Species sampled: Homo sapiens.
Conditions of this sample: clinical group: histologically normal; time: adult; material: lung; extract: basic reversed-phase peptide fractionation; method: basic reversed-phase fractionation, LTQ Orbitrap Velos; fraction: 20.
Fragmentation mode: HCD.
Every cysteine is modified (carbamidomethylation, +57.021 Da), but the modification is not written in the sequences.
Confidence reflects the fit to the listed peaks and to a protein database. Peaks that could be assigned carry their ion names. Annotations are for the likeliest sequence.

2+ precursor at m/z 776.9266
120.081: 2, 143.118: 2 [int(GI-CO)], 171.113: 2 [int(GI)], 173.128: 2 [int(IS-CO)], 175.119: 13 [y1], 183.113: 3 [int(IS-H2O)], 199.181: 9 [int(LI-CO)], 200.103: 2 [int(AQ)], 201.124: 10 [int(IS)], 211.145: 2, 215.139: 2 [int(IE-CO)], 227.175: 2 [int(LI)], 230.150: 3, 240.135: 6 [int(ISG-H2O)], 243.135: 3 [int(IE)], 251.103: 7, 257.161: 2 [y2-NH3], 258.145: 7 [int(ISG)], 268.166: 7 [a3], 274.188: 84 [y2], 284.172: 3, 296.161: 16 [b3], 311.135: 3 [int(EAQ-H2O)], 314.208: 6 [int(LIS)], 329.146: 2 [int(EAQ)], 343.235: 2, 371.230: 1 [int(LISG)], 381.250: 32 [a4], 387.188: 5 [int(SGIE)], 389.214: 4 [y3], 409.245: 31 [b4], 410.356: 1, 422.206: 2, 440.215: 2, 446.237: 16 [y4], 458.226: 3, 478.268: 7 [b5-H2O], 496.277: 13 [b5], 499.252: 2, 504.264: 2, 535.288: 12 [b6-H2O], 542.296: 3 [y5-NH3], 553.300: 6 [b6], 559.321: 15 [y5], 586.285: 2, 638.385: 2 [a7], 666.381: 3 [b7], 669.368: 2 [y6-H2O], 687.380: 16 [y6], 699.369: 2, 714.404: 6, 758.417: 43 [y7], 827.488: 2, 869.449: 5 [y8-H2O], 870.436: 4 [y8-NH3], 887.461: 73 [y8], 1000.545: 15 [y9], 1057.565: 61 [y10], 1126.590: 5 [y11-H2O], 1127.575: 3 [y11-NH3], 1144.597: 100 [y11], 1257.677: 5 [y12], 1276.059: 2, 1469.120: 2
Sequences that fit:
1. [-17.0265]-QALISGIEAQLGDVR (confidence 99%)
Mods: cyclisation to pyroglutamate on the N-terminus
Precursor mass error: +8.4 ppm
Source protein: Keratin, type I cytoskeletal 19 (KRT19, P08727)
Residues: 339-353
Neutral mass: 1551.839 Da